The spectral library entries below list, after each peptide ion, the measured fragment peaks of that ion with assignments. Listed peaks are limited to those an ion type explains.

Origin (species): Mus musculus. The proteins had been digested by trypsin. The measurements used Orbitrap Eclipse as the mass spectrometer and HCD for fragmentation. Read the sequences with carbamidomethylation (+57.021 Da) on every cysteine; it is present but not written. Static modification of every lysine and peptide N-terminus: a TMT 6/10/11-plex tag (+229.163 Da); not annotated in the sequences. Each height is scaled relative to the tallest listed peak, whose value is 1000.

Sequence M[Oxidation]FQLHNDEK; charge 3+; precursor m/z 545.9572
871.447 51 [y(5)]
765.417 33 [b(4)]
734.387 251 [y(4)]
717.362 75 [y(4)-NH3]
701.418 164 [b(4)-CH4SO]
652.333 129 [b(3)]
624.338 35 [a(3)]
620.345 170 [y(3)]
588.334 568 [b(3)-CH4SO]
524.274 69 [b(2)]
505.318 297 [y(2)]
487.308 105 [y(2)-H2O]
460.276 229 [b(2)-CH4SO]
436.227 67 [y(5)++]
427.714 33 [y(5)-NH3++]
377.205 141 [b(1)]
376.276 374 [y(1)]
230.170 1000 [whole tag]
120.081 95 [F immonium]
110.071 896 [H immonium]
Confidence: high